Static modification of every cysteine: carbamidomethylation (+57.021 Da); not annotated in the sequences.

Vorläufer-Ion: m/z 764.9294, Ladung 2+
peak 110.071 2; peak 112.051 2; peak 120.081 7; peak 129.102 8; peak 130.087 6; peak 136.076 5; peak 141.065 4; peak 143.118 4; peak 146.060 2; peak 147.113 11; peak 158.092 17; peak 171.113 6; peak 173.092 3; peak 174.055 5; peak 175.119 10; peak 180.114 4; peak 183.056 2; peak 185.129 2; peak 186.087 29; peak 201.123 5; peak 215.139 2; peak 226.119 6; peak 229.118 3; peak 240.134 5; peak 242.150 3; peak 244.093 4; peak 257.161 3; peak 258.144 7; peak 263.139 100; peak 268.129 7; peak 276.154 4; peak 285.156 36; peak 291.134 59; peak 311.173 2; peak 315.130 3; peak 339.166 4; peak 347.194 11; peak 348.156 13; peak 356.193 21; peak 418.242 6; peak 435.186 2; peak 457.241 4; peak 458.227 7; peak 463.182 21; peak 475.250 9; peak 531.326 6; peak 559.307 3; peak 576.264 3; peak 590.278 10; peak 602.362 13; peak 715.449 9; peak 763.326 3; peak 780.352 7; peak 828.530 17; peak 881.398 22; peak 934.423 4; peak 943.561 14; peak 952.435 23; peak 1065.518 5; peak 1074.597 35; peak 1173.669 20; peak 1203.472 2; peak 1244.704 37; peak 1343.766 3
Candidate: NAVAVMDLLALAATR - very strong
Elemental formula: C66H117N19O20S; Theoretical neutral mass: 1527.8443 Da; Mass error: -0.0 ppm; Backbone bonds with an ion: 11 of 14
Peak labels:
- 158.092: a2
- 175.119: y1
- 186.087: b2
- 242.150: int(AVA)
- 257.161: a3
- 268.129: b3-NH3
- 285.156: b3
- 339.166: b4-NH3
- 356.193: b4
- 418.242: y4
- 531.326: y5
- 602.362: y6
- 715.449: y7
- 828.530: y8
- 943.561: y9
- 1074.597: y10
- 1173.669: y11
- 1244.704: y12
- 1343.766: y13

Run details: Species listed for the study: Spodoptera frugiperda and Trichoplusia ni. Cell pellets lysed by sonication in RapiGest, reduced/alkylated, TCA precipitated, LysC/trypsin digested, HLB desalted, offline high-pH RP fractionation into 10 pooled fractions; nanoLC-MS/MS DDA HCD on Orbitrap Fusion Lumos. Sample details: strain: Sf21; material: cells; extract: tryptic peptides, high pH reversed-phase prefractionated; method: MaxQuant Andromeda peak list, HCD FTMS. The digest was prepared with trypsin. Fragment peaks have been charge-reduced to 1+ wherever their charge could be determined.